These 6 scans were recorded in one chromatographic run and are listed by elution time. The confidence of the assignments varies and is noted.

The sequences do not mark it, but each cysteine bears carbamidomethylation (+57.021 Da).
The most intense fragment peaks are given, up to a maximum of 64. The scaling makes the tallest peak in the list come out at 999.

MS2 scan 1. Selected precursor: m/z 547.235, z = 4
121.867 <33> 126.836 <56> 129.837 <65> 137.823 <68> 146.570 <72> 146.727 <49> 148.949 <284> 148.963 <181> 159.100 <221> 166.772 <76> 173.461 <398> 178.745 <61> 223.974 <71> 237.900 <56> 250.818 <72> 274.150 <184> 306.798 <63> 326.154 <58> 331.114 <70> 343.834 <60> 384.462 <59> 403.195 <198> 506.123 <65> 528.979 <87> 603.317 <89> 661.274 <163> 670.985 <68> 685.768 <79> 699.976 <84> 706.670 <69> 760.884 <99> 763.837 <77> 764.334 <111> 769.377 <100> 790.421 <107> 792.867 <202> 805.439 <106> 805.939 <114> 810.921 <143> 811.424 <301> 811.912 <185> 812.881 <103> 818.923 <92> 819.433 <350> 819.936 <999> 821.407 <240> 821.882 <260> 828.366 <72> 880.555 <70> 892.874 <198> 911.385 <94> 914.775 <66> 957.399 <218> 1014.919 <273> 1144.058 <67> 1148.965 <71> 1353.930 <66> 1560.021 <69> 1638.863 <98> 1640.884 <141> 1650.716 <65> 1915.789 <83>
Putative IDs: unknown

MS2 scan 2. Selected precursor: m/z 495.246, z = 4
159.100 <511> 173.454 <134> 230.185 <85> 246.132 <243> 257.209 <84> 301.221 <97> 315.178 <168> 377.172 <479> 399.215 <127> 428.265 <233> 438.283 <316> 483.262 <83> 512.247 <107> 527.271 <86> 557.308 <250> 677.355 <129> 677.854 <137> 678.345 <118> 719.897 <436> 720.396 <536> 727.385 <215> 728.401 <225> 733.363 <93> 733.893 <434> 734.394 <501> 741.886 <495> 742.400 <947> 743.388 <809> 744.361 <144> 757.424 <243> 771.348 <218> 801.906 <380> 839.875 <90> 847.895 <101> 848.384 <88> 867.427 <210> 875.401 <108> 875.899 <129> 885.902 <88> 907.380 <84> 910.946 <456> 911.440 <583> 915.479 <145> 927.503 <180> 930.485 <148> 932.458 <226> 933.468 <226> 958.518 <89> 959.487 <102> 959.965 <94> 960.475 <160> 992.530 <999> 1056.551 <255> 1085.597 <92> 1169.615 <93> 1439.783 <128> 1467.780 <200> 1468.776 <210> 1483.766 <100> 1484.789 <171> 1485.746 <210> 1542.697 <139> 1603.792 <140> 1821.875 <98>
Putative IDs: unknown

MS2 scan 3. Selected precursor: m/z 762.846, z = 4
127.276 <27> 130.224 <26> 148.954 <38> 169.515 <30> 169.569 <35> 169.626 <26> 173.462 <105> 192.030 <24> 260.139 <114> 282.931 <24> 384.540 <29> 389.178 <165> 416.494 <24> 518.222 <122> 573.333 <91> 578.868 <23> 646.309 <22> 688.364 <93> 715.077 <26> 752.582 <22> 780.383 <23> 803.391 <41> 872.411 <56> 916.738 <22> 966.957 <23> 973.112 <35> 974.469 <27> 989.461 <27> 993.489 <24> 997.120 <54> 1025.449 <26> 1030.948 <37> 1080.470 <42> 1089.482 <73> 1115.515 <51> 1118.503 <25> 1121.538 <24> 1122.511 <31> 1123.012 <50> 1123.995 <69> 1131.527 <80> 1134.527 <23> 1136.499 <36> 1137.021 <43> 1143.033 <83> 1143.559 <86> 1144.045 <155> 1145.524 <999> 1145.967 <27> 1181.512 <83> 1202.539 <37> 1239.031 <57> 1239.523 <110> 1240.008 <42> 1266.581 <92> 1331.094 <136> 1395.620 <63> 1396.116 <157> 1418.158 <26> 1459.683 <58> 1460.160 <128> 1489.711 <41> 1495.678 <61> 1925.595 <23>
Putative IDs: no reliable match

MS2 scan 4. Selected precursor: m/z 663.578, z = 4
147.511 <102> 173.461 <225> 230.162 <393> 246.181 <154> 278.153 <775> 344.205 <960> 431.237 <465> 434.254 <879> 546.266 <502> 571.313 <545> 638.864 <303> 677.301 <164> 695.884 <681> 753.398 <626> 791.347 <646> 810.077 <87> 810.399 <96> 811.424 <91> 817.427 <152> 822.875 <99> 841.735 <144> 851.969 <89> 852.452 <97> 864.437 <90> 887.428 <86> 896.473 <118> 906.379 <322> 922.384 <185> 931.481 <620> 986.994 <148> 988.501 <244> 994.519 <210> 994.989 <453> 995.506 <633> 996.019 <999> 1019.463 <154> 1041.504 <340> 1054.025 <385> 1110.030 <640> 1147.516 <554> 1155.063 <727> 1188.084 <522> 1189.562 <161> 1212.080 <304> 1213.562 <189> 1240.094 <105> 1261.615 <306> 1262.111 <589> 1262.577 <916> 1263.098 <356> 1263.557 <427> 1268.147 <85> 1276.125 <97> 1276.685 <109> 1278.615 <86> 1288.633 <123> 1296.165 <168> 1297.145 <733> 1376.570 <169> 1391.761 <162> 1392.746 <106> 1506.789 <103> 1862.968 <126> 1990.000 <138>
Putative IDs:
* LM[Oxidation]RHDPLLIPGNDQIDNMDSNVK (confidence 0.99)
Assigned peaks: 246.181 -> y2 | 230.162 -> z2 | 344.205 -> z3 | 431.237 -> z4 | 546.266 -> z5 | 677.301 -> z6 | 791.347 -> z7 | 906.379 -> z8 | 1019.463 -> z9 | 1147.516 -> z10 | 1041.504 -> z19^2 | 1110.030 -> z20^2 | 1188.084 -> z21^2 | 278.153 -> c2 | 434.254 -> c3 | 571.313 -> c4 | 896.473 -> c7 | 638.864 -> c11^2 | 695.884 -> c12^2 | 753.398 -> c13^2 | 817.427 -> c14^2 | 931.481 -> c16^2 | 988.501 -> c17^2 | 1054.025 -> c18^2 | 1155.063 -> c20^2 | 1212.080 -> c21^2 | 1261.615 -> c22^2 | 1263.557 -> z11+1 | 1262.111 -> c22^2 13C

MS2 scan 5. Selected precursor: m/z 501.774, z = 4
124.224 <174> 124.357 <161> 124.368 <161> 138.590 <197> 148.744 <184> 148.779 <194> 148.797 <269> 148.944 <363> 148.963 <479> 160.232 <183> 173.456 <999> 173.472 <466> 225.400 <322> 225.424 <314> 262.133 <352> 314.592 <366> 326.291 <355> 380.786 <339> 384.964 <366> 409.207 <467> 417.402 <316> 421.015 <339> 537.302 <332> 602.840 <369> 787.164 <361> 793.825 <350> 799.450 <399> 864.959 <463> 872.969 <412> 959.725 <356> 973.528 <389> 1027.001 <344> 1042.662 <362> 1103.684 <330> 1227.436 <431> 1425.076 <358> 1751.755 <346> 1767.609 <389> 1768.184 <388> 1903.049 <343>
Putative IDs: no reliable match

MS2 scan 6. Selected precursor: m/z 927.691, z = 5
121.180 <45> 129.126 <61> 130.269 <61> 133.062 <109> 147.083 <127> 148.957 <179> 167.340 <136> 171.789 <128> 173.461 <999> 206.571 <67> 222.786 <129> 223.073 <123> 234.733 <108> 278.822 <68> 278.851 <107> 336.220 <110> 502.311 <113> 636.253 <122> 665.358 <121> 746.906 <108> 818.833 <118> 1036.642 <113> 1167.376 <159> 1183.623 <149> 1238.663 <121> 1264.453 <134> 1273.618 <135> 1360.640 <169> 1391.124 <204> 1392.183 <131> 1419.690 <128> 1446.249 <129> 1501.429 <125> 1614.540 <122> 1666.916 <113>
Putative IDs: no reliable match

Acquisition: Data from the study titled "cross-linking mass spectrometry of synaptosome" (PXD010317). Sample species: Mus musculus. Peptides were generated by digestion with trypsin. The mass spectrometer used was LTQ Orbitrap Elite, with ETD as the fragmentation method.